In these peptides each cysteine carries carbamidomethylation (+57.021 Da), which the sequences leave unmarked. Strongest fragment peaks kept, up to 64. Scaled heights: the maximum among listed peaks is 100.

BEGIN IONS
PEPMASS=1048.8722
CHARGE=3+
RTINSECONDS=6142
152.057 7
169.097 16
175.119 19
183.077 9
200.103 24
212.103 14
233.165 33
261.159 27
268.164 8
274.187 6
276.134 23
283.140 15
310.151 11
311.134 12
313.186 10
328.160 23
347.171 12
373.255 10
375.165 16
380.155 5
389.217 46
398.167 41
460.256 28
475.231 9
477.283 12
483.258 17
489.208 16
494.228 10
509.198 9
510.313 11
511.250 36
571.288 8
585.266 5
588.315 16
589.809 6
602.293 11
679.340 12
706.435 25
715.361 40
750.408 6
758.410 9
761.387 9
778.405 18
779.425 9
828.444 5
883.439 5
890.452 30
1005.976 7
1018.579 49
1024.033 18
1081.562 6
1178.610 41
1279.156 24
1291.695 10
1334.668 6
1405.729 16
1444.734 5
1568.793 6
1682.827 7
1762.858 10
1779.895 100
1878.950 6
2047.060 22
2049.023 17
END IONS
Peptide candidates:
1) LFQAQPANDLPAVPNYNICPTNPVHVVR (confidence 99%)
Modifications: only the fixed ones
Formula: C141H218N40O40S
Calculated monoisotopic mass: 3143.5975 Da
Share of listed intensity explained: 77%
Cleavages seen: 18 of 27
Protein: Abasic site processing protein (SPO2901, Q5LPE7)
Residues: 17-44
Protein's organism: Ruegeria pomeroyi
Order not shown by the fragments: L1-F2, P6-L10, P11-A12, P20-N22, P23-V24
Marked peaks: 175.119 [y1 +R], 274.187 [y2 +V], 373.255 [y3 +V], 510.313 [y4 +H], 706.435 [y6 +PV], 1018.579 [y9 +PTN], 1178.610 [y10 +C], 589.809 [y10++], 1291.695 [y11 +I], 1405.729 [y12 +N], 1568.793 [y13 +Y], 1682.827 [y14 +N], 1779.895 [y15 +P], 890.452 [y15++], 1878.950 [y16 +V], 2047.060 [y18 +PA], 1024.033 [y18++], 1279.156 [y23++], 261.159 [b2 +LF], 389.217 [b3 +Q], 460.256 [b4 +A], 588.315 [b5 +Q], 1762.858 [y15-NH3], 1334.668 [y24-NH3++], 571.288 [b5-NH3], 233.165 [a2], 169.097 [int. PA], 200.103 [int. QA], 212.103 [int. PN], 268.164 [int. PAV], 276.134 [int. FQ], 283.140 [int. PAN], 328.160 [int. QAQ], 347.171 [int. FQA], 375.165 [int. PNY], 398.167 [int. PAND], 475.231 [int. FQAQ], 489.208 [int. PNYN], 511.250 [int. PANDL], 602.293 [int. PNYNI]

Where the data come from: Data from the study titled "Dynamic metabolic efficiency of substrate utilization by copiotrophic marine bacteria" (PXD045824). The study's record names Alteromonas macleodii and Ruegeria pomeroyi DSS-3. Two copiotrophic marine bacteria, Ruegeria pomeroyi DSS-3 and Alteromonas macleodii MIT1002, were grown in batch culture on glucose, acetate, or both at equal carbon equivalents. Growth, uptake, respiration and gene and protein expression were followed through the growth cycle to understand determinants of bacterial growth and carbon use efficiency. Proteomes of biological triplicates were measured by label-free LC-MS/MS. The digest was prepared with trypsin. Acquisition was done on Orbitrap Fusion.